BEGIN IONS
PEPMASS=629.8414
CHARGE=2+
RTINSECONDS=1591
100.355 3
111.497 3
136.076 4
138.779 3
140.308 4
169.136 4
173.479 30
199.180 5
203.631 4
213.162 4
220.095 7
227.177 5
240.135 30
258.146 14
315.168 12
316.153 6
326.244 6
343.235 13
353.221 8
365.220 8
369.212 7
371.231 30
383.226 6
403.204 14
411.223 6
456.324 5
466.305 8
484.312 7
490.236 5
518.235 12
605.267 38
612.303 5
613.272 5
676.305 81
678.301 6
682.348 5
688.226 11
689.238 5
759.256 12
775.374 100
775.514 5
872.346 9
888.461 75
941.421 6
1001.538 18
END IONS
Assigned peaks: 403.204 = y3+, 518.235 = y4+, 605.267 = y5+, 676.305 = y6+, 775.374 = y7+, 888.461 = y8+, 1001.538 = y9+, 258.146 = b3+, 371.231 = b4+, 484.312 = b5+, 240.135 = b3-H2O+, 353.221 = b4-H2O+, 466.305 = b5-H2O+, 343.235 = a4+, 456.324 = a5+, 199.180 = int. II-CO, 213.162 = int. VI, 227.177 = int. II, 326.244 = int. VII
Ranked matches: {"GTVIIVASDNNR": "secure, 99%"}
Modified residues: none
Precursor error: +0.4 ppm
Matched intensity: 72%
Backbone bonds with an ion: 7 of 11
Measured neutral mass: 1257.668 Da
Stretches of unproven order: G1-V3, N10-R12

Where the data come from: The sample comes from Schizosaccharomyces japonicus. Cells lysed in RIPA buffer; biotinylated proteins captured on streptavidin beads, trypsin-digested, desalted on SOLAµ plates; label-free nanoLC-MS/MS (Easy-nLC 1200, 60-min C18 gradient) on Orbitrap Fusion; MaxQuant search. Sample conditions: material: vegetative cells; genotype: Pab2-TurboID fusion; treatment: bait: Pab2-TurboID proximity labeling; extract: streptavidin enrichment of biotinylated proteins. Proteins were subjected to digestion with trypsin. The fragmentation method was HCD, and the measurements were made on Orbitrap Fusion.